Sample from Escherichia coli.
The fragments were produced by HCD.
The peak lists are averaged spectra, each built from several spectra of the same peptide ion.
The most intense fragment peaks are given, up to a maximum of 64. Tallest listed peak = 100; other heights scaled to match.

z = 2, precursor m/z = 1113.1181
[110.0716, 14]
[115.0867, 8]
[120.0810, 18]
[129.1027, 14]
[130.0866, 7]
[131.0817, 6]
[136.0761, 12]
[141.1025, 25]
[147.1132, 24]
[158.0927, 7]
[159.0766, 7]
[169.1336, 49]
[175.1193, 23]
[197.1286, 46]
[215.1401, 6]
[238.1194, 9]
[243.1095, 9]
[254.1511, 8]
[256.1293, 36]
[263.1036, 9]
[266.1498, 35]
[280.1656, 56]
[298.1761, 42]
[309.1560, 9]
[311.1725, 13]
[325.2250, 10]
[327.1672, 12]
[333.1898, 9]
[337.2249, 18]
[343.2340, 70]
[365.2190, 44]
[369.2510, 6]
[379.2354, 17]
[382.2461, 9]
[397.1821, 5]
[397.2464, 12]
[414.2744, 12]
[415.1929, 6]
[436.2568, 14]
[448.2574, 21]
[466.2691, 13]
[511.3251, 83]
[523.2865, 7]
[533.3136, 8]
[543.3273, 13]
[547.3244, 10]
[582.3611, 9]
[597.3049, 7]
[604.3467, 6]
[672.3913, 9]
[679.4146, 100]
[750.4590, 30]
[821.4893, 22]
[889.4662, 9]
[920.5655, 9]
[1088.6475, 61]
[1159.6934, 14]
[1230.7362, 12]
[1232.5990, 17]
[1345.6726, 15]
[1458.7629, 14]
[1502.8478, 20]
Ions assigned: 147.1132 = y1 +K, 343.2340 = y3 +PV, 414.2744 = y4 +A, 511.3251 = y5 +P, 582.3611 = y6 +A, 679.4146 = y7 +P, 750.4590 = y8 +A, 821.4893 = y9 +A, 920.5655 = y10 +V, 1088.6475 = y12 +PA, 1159.6934 = y13 +A, 1230.7362 = y14 +A, 1502.8478 = y17 +GNT, 159.0766 = b2 +SA, 256.1293 = b3 +P, 327.1672 = b4 +A, 523.2865 = b6 +PV, 129.1027 = y1-18, 130.0866 = y1-17, 325.2250 = y3-18, 397.2464 = y4-17, 238.1194 = b3-18, 309.1560 = b4-18, 1458.7629 = b17-17, 131.0817 = a2, 169.1336 = internal PV-28, 197.1286 = internal PV, 266.1498 = internal PAP, 280.1656 = internal PVT-18, 298.1761 = internal PVT, 311.1725 = internal AAPA, 365.2190 = internal PAPV, 466.2691 = internal PAPVT, 533.3136 = internal PAPAPV
ID: SAPAPVTVGNTAAPAVAAPAPAPVK
Certainty: 0.99
Alternatives: none
PTMs: none | Molecular formula: C100H165N27O30 | Calculated mass: 2224.2216 Da | Intensity explained: 74% | Species: Escherichia coli